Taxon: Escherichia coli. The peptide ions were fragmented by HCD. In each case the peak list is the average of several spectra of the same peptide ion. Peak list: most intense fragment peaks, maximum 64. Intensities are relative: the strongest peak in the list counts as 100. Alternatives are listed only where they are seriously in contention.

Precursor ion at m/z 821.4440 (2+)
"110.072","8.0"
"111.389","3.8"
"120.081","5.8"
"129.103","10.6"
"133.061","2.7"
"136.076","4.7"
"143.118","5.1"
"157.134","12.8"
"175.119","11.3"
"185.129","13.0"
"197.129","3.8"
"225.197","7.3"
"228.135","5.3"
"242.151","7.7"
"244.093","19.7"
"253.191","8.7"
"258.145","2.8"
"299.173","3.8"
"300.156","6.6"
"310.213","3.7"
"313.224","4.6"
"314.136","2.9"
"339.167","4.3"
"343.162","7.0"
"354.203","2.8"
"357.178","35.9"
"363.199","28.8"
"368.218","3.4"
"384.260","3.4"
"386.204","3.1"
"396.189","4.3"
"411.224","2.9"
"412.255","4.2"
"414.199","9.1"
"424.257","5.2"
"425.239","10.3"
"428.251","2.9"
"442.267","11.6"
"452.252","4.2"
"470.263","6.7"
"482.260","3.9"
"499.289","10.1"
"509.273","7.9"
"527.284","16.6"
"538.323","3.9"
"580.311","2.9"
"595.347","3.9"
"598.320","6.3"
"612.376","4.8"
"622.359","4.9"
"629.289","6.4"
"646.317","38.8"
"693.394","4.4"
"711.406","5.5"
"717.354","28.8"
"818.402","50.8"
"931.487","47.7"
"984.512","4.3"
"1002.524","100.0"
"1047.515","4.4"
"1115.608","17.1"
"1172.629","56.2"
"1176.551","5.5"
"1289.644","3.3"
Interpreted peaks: {"1002.52": "y10", "1172.63": "y12", "818.40": "y8", "931.49": "y9", "646.32": "y6", "357.18": "b4", "363.20": "y3", "717.35": "y7", "1115.61": "y11", "527.28": "b6", "185.13": "b2", "157.13": "a2", "442.27": "a5", "175.12": "y1", "499.29": "a6", "509.27": "b6-H2O", "242.15": "internal-GIA", "343.16": "internal-DGLG", "470.26": "b5", "300.16": "b3", "629.29": "y6-NH3", "711.41": "b8", "228.14": "internal-GLG", "622.36": "b7-H2O", "693.39": "b8-H2O", "339.17": "b4-H2O", "984.51": "y10-H2O", "452.25": "b5-H2O"}
Potential peptides:
1. ALDGLGIALTAPADSTR (confidence 99%)
Modifications: none; Theoretical neutral mass: 1640.8733 Da; Share of listed intensity explained: 75%; Order not fixed by the main ion series: A1-L2, P12-D14, S15-T16